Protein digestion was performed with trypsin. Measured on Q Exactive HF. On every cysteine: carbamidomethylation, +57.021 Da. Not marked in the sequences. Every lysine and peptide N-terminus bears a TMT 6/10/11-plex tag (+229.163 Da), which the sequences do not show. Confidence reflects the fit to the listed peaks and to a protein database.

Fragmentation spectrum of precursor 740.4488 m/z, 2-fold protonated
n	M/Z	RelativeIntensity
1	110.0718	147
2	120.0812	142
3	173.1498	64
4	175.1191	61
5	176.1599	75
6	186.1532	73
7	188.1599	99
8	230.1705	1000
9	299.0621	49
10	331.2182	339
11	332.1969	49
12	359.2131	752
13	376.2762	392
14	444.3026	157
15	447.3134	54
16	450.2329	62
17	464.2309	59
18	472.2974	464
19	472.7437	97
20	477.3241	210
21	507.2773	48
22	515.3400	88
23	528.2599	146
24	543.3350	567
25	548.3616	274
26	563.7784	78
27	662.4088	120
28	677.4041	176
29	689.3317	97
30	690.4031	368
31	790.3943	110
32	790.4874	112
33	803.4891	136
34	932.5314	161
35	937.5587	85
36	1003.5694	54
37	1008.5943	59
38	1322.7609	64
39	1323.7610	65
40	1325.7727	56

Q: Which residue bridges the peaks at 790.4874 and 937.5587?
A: gap=147.0713; residue=phenylalanine (F); residue mass=147.0684

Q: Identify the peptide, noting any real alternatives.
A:
#1 ELAFLEATK [firm]

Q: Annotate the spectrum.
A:
- 230.1705: whole tag
- 359.2131: b1
- 543.3350: b3
- 472.2974: b2
- 376.2762: y1
- 690.4031: b4
- 331.2182: a1
- 548.3616: y3
- 477.3241: y2
- 677.4041: y4
- 932.5314: b6
- 444.3026: a2
- 120.0812: immonium F
- 803.4891: b5
- 662.4088: a4
- 790.4874: y5
- 515.3400: a3
- 937.5587: y6
- 1008.5943: y7
- 1003.5694: b7
- 332.1969: internal LAF

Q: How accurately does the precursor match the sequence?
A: The expected m/z is 740.4448, making the error +5.4 ppm.